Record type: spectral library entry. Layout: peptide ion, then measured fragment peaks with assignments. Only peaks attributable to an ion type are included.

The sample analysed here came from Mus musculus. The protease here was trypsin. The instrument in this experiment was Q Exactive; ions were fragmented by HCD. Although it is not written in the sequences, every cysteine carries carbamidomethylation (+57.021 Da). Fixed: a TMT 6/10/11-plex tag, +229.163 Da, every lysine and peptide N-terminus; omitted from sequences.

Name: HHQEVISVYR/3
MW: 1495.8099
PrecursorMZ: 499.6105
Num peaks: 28
101.071 330 Q immonium
110.071 999 H immonium
136.076 218 Y immonium
158.092 120 y1-NH3
175.119 401 y1
201.123 78 internal IS
229.118 54 internal EV
230.170 412 cleaved tag
252.647 163 b2^2+
258.109 79 internal QE
266.124 75 internal HQ
316.676 447 b3^2+
321.155 273 y2-NH3
338.181 78 y2
339.234 240 a1
367.229 868 b1
372.684 87 b4-NH3^2+
381.198 440 b4^2+
430.732 60 b5^2+
437.250 71 y3
476.292 172 a2
504.287 453 b2
524.282 398 y4
637.366 342 y5
736.434 249 y6
865.476 223 y7
976.512 52 y8-NH3
993.536 73 y8
Reliability: 99%

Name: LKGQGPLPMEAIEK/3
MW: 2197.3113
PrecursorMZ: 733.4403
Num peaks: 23
201.105 160 internal PM-CO
229.100 135 internal PM
230.170 999 cleaved tag
358.142 164 internal PME
376.275 701 y1
429.179 133 internal PMEA
443.299 163 b4^2+
471.810 662 b5^2+
505.317 400 y2
520.336 293 b6^2+
576.878 709 b7^2+
618.403 218 y3
689.439 282 y4
690.925 100 b9^2+
755.445 142 b10^2+
790.965 90 b11^2+
818.480 212 y5
885.591 88 b4
942.614 106 b5
949.521 150 y6
1046.573 459 y7
1124.754 192 a7
1152.747 139 b7
Reliability: 99%

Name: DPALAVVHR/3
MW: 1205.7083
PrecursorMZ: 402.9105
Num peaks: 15
110.071 520 H immonium
175.119 552 y1
230.170 828 cleaved tag
295.151 127 y2-NH3
312.177 280 y2
345.195 496 b1
411.246 385 y3
442.249 338 b2
485.292 324 a3
510.314 315 y4
513.287 999 b3
581.351 387 y5
598.375 122 a4
626.368 381 b4
697.408 173 b5
Reliability: 99%

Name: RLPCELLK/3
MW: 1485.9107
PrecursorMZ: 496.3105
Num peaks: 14
102.055 250 E immonium
193.639 163 b1^2+
230.170 830 cleaved tag
298.707 93 b3^2+
376.275 999 y1
443.243 286 b5^2+
482.328 435 b2-NH3
485.788 99 y6-H2O^2+
489.358 546 y2
499.786 119 b6^2+
602.443 194 y3
731.485 115 y4
868.453 152 b5-NH3
885.480 111 b5
Reliability: 99%